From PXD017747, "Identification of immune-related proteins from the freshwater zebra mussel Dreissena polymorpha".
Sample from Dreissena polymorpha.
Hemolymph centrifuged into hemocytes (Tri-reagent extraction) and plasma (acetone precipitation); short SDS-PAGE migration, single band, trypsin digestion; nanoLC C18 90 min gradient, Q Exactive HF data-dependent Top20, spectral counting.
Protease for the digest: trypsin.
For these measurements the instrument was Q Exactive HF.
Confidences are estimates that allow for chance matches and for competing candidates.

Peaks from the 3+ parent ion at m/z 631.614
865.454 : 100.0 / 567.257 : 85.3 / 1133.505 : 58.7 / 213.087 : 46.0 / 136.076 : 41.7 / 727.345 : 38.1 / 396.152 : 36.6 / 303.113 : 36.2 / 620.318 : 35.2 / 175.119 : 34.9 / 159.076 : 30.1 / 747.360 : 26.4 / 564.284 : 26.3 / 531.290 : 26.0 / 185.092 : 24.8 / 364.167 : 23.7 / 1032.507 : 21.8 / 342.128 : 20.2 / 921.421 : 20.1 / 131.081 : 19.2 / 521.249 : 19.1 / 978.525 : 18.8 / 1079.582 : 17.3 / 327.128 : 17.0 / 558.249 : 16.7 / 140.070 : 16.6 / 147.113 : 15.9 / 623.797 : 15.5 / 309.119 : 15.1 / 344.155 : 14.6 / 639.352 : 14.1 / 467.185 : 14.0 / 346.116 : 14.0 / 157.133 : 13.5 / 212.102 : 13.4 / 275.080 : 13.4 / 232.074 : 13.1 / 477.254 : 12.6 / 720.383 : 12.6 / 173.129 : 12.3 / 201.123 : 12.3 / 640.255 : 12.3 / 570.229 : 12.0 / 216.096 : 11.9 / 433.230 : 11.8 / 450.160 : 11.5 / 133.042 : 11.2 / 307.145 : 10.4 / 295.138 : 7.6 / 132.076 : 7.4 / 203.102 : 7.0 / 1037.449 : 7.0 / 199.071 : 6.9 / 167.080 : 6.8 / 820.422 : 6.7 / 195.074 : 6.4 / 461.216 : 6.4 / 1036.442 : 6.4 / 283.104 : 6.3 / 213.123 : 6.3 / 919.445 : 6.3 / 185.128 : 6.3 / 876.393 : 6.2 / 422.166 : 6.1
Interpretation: ETNC(cam)AALPDGHYSIGC(cam)K - 0.99
Calculated monoisotopic mass: 1891.8193 Da | Intensity explained: 42% | Bond coverage: 10 of 16 | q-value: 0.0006 | Precursor neutral mass: 1891.820 Da | Order not shown by the fragments: E1-A6, G10-H11
Peak labels:
567.26,y10²⁺
1133.51,y10
213.09,b2-H2O
136.08,immonium Y
727.35,y6
303.11,int C(cam)AA
564.28,y5
364.17,y3
921.42,y8
327.13,b3-H2O
558.25,y10-H2O²⁺
147.11,y1
623.80,y11²⁺
346.12,int NC(cam)A
477.25,y4
570.23,int PDGHY
133.04,immonium C(cam)
307.15,y2
203.10,a2
1037.45,y9 iso1
461.22,y8²⁺
1036.44,y9